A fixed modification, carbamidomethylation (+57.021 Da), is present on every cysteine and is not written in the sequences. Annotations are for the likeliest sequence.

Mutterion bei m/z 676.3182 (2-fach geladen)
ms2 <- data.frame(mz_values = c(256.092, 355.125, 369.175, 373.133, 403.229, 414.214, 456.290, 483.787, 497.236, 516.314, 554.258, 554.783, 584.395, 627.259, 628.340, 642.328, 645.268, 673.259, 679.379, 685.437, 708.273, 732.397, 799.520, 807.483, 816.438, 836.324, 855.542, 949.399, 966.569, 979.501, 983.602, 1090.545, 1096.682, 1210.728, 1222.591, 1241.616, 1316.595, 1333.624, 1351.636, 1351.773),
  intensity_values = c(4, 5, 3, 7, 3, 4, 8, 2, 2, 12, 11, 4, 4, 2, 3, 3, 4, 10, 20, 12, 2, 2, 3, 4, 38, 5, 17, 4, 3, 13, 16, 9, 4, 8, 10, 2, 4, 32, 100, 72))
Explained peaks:
| m/z | ion |
|---|---|
| 355.125 | b3-H2O |
| 373.133 | b3 |
| 403.229 | y3 |
| 414.214 | int HYL |
| 516.314 | y4 |
| 645.268 | a5 |
| 673.259 | b5 |
| 679.379 | y5 |
| 816.438 | y6 |
| 836.324 | b6 |
| 949.399 | b7 |
| 979.501 | y7 |
| 1090.545 | y8-NH3 |
| 1222.591 | y9 |
| 1351.636 | prec |
Best hit: EDQYHYLLDR
Estimated confidence: 99%
Modifications: none
Error: +1.0 ppm
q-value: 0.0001
Protein match: Plasma serine protease inhibitor (SERPINA5, P05154)
Taxon: Homo sapiens

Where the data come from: Sample: Homo sapiens. Digest: trypsin. Spectrometer: timsTOF Pro. Charge deconvolution was applied to those fragments whose charge was readable.